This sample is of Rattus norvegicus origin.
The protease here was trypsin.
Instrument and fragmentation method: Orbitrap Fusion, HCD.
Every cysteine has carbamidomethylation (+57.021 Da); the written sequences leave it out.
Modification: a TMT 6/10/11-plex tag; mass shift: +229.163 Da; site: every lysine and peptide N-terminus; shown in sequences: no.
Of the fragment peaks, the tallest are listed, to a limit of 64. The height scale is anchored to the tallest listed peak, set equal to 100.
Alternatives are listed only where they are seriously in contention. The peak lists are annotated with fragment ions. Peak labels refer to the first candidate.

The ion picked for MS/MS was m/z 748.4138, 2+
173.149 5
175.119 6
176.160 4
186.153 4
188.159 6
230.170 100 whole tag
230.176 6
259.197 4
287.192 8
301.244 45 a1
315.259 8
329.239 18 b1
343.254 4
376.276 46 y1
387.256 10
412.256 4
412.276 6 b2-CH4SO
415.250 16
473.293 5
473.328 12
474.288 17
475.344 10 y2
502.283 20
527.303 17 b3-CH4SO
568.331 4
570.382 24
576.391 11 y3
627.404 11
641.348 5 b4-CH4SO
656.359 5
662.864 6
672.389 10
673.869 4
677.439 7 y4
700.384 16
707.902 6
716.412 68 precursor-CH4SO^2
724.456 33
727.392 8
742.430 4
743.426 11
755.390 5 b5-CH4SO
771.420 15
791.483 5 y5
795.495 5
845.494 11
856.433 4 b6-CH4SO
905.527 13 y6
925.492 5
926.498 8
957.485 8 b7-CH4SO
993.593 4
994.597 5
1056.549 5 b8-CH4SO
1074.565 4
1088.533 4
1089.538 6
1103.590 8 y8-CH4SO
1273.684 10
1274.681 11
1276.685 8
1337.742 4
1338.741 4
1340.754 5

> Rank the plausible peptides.
VM(ox)DNNTTVK
Assignment confidence: 99%
Likely also present: GQSPTAPGPPK, charge 2, m/z 747.94; its peaks: 415.250 = b2; 473.328 = y2; 502.283 = b3; 570.382 = y3; 627.404 = y4; 700.384 = b5; 724.456 = y5; 771.420 = b6; 795.495 = y6; 925.492 = b8; 993.593 = y8